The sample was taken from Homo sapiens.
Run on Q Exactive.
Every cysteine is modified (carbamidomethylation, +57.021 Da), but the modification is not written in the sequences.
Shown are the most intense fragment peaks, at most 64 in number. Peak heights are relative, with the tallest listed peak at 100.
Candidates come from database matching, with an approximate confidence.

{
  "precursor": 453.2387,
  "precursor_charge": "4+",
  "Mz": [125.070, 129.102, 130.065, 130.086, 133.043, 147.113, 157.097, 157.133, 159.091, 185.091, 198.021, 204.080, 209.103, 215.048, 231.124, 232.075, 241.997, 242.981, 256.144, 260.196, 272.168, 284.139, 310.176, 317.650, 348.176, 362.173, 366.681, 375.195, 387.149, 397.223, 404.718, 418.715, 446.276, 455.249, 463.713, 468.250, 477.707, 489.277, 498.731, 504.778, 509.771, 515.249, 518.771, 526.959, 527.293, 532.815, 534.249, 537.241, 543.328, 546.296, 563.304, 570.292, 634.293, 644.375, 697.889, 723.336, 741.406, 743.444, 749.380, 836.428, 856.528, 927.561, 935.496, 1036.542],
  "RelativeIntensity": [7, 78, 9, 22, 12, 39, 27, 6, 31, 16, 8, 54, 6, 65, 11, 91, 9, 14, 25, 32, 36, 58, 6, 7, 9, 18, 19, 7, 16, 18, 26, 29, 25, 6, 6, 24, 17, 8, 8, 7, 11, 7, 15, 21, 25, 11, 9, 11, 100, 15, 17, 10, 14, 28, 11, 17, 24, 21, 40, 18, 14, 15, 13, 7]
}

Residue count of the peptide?
The peptide is 16 residues long.

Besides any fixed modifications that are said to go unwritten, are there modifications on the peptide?
No, none to report.

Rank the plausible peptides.
ACPSSDKHALVTPWLK
How sure: 99%

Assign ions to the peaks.
y4 = 543.33, b2 = 232.08, y1-H2O = 129.10, int. PW = 284.14, a2 = 204.08, y1 = 147.11, y4 2+ = 272.17, y2 = 260.20, immonium W = 159.09, y5 = 644.38, int. PS-CO = 157.10, int. PW-CO = 256.14, y3 = 446.28, y14 3+ isotope = 527.29, y13 2+ = 741.41, y1-NH3 = 130.09, y6 = 743.44, y14 3+ = 526.96, int. PWL = 397.22, b9 2+ = 477.71, int. PSSD = 387.15, int. PS = 185.09, y8 = 927.56, y7 = 856.53, immonium C(cam) = 133.04, y12 2+ = 697.89, y9 2+ = 532.82, b10 2+ = 534.25, int. PSSDK = 515.25, int. HA = 209.10

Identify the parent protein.
E3 ubiquitin-protein ligase listerin (LTN1, O94822), residues 722 to 737.

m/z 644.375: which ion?
The peak at m/z 644.375 is y5: the last 5 residues (TPWLK), charge 1+.

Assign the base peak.
Peak at m/z 543.328, assigned y4: the last 4 residues (PWLK), charge 1+.